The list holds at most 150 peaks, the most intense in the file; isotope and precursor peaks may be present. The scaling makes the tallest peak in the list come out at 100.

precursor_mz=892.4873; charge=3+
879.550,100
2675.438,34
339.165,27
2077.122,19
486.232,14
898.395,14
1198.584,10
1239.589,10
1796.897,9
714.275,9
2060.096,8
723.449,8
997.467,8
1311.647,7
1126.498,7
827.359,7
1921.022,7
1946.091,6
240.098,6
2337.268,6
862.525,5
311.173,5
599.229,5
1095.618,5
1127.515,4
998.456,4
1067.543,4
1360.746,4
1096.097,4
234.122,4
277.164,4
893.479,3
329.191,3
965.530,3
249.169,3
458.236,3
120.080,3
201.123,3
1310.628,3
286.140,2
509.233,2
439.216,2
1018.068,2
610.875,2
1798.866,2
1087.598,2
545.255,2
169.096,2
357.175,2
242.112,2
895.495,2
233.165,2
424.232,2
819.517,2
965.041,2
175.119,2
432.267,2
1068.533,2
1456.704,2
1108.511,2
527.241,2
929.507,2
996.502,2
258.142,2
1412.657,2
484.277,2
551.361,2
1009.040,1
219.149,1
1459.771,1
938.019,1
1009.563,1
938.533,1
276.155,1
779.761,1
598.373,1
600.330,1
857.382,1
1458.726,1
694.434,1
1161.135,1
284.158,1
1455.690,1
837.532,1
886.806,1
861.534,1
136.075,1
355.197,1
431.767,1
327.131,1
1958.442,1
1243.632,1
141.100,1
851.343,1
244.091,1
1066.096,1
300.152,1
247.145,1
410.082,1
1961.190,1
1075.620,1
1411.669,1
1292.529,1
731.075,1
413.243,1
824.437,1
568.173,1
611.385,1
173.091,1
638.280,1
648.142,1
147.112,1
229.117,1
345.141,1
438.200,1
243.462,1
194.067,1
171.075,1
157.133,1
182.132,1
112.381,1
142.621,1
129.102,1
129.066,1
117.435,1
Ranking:
1. [-17.0265]-QQVFIMAATNRPDIIDPAILRPGR (confidence 99%)
Calculated monoisotopic mass: 2674.4377 Da | Share of listed intensity explained: 55% | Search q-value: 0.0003 | Residues whose order the peaks leave open: Q1-Q2, A8-R11, P12-D13, I14-D16, P17-I19, P22-G23
Marked peaks: 879.550 (y8); 2675.438 (parent); 339.165 (b3); 2077.122 (y19); 486.232 (b4); 1796.897 (b16); 1946.091 (y18); 240.098 (b2); 2337.268 (y21); 862.525 (y8-NH3); 311.173 (a3); 1095.618 (y20^2+); 1096.097 (b20^2+); 329.191 (y3); 458.236 (a4); 120.080 (imm(F)); 201.123 (internal DI-CO); 610.875 (y11^2+); 169.096 (internal PA); 965.041 (y18-NH3^2+); 175.119 (y1); 1456.704 (b13 13C); 929.507 (y17-NH3^2+); 551.361 (internal PAILR); 219.149 (internal VF-CO); 938.019 (y17^2+); 779.761 (y21^3+); 598.373 (y5); 694.434 (y6-NH3); 1455.690 (b13); 886.806 (parent-NH3^3+); 431.767 (y8-NH3^2+); 1243.632 (b11); 141.100 (internal PA-CO); 247.145 (internal VF); 173.091 (internal AT); 229.117 (internal DI)

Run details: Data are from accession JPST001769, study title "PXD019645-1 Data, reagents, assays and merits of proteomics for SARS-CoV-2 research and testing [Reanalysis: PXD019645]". Cleavage enzyme: trypsin. MS instrument: Orbitrap Fusion Lumos.